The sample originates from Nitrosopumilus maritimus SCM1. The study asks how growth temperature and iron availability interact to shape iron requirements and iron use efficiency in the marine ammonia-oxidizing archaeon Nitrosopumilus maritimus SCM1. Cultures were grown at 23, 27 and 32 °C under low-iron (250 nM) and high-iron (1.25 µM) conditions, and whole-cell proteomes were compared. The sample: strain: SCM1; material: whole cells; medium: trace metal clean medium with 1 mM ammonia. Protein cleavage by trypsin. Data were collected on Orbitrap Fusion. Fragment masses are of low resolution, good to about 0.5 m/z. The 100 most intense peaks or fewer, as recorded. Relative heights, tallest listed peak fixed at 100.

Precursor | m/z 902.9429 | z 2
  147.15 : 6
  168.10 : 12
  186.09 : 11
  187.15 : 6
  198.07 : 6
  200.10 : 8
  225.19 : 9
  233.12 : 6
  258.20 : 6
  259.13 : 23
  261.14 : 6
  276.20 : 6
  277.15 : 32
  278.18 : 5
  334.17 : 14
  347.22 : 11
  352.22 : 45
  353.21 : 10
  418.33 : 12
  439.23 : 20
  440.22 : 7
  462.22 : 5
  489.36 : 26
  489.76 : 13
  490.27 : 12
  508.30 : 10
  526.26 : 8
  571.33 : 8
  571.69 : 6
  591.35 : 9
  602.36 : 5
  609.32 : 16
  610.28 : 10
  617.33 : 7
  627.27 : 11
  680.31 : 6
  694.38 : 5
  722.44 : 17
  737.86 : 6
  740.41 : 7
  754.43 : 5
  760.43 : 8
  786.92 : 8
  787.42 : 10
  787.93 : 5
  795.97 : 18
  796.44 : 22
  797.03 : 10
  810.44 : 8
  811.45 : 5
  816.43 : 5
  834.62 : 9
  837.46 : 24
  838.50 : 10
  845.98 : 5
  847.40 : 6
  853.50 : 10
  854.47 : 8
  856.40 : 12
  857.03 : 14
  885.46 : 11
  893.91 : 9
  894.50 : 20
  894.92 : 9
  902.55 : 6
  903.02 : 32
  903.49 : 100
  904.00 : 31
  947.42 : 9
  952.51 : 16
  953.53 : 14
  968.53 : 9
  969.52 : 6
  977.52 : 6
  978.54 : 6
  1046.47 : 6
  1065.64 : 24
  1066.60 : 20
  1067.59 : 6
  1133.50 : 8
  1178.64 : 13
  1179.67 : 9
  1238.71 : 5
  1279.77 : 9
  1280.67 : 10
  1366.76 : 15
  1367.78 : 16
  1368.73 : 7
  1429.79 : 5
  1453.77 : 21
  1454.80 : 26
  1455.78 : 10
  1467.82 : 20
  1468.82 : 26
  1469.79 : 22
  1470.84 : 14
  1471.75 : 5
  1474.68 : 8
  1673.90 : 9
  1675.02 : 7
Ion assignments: 147.15 -> y1; 258.20 -> y2-H2O; 276.20 -> y2; 334.17 -> b3-H2O; 347.22 -> y3; 352.22 -> b3; 353.21 -> b3 M+1; 418.33 -> y4; 439.23 -> b4; 440.22 -> b4 M+1; 489.36 -> y5; 508.30 -> b5-H2O; 526.26 -> b5; 609.32 -> b6-H2O; 617.33 -> y6; 627.27 -> b6; 722.44 -> b7-H2O; 740.41 -> b7; 795.97 -> y15^2; 837.46 -> y8; 838.50 -> y8 M+1; 853.50 -> b8; 893.91 -> p-H2O^2; 952.51 -> y9; 968.53 -> b9; 969.52 -> b9 M+1; 1065.64 -> y10; 1066.60 -> y10 M+1; 1178.64 -> y11; 1179.67 -> y11 M+1; 1279.77 -> y12; 1366.76 -> y13; 1367.78 -> y13 M+1; 1453.77 -> y14
Leading candidate: DVHSSTIIDGYQAAAEK (99%)
Formula: C77H121N21O29 | Error: +4.1 ppm | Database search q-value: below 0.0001 | Precursor neutral mass: 1803.871 Da | Order not fixed by the main ion series: D1-V2, G10-Y11